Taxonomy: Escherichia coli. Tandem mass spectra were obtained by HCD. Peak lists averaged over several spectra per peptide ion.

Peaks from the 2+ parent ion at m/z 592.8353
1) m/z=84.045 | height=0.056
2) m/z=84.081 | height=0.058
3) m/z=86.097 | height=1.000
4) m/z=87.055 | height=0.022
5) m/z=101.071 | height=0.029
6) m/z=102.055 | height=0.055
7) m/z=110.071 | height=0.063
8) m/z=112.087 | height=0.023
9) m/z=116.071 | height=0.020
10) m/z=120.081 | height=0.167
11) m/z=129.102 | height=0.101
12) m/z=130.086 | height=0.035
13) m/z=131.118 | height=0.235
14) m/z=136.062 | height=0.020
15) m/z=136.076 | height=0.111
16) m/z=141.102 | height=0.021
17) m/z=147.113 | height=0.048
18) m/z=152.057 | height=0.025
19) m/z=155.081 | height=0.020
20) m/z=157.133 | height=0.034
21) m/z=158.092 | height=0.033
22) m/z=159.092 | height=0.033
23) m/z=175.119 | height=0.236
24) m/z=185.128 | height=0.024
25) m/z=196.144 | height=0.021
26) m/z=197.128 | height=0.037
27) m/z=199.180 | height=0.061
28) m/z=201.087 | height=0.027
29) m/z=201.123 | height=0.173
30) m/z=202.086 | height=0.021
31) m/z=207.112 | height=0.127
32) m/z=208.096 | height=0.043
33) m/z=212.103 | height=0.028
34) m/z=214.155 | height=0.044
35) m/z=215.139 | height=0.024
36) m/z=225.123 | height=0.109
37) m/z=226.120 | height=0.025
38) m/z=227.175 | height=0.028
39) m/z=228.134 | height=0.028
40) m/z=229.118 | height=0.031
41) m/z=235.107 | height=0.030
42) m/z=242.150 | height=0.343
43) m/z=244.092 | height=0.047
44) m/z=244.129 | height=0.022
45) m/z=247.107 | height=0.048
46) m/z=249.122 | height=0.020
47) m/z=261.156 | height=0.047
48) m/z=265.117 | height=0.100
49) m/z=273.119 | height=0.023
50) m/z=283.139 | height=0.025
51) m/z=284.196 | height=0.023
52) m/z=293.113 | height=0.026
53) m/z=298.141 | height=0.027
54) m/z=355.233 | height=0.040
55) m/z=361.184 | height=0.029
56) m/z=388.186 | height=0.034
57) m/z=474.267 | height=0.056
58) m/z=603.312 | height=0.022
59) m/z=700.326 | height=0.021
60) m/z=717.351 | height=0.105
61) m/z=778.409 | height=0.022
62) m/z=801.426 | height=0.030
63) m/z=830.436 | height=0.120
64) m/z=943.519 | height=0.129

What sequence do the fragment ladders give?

The precursor, m/z 592.8353 with charge state 2+, has neutral mass 1183.656 Da.

y ions in order from the C-terminus, measured from water plus a proton (19.018):
y1 175.119: +156.101 = R
y? 361.184: +186.065 = a mass that would fit W, or A + D, or E + G
y? 474.267: +113.083 = L/I
y? 603.312: +129.045 = E
y? 717.351: +114.039 = N
y? 830.436: +113.085 = L/I
y? 943.519: +113.083 = L/I
Delta (MH+ - last y): 241.14 = a mass that would fit L/I + Q

b series from the N-terminal end, starting value H+ (1.007):
b2 242.150: +241.143 = a mass that would fit L/I + Q
b3 355.233: +113.083 = L/I

That gives [gap 241.143]LLNEL[gap 186.065]R; these steps do not settle the rest. Any L could be I.

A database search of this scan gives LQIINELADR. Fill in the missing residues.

241.143 = LQ (calculated 241.143)
186.065 = AD (calculated 186.064)
Its calculated mass is 1183.656 Da, and the precursor gives 1183.656.

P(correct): 99%
Peak annotations: 84.045 [immonium E-H2O]; 86.097 [immonium L/I]; 87.055 [immonium N]; 101.071 [immonium Q]; 102.055 [immonium E]; 112.087 [immonium R-NH3]; 157.133 [LA-CO internal]; 158.092 [y1-NH3]; 175.119 [y1]; 185.128 [LA internal]; 199.180 [II-CO internal]; 214.155 [a2]; 225.123 [b2-NH3]; 227.175 [II internal]; 228.134 [IN internal]; 242.150 [b2]; 244.092 [NE internal]; 273.119 [y2-NH3]; 355.233 [b3]; 361.184 [y3]; 474.267 [y4]; 603.312 [y5]; 700.326 [y6-NH3]; 717.351 [y6]; 830.436 [y7]; 943.519 [y8]